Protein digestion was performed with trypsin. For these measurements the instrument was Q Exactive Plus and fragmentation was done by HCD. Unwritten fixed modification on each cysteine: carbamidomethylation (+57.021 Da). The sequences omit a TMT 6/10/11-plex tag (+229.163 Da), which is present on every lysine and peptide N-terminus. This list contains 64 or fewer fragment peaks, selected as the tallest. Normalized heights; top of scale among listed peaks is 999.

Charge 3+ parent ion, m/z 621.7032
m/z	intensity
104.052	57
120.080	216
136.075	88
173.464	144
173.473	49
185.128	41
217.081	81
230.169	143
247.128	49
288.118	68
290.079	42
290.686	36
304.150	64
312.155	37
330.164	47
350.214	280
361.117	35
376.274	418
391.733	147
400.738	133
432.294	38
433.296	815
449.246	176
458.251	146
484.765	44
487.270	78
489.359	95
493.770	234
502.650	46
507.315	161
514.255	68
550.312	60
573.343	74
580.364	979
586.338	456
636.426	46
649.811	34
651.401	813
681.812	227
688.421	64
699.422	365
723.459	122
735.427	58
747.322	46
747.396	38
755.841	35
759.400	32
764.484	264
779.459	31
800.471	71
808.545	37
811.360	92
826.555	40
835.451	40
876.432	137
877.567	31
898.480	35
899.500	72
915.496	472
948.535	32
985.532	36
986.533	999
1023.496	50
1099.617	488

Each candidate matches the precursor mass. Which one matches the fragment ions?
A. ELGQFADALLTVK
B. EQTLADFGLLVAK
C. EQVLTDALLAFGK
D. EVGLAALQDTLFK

Select C (EQVLTDALLAFGK).

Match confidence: secure, 99%
Ions assigned:
376.274 → y1
433.296 → y2
580.364 → y3
290.686 → y3++
651.401 → y4
764.484 → y5
877.567 → y6
487.270 → b2
586.338 → b3
699.422 → b4
800.471 → b5
915.496 → b6
986.533 → b7
1099.617 → b8
185.128 → internal AL
217.081 → internal TD
288.118 → internal TDA
312.155 → internal LTD-H2O
330.164 → internal LTD
120.080 → Imm-F
230.169 → cleaved tag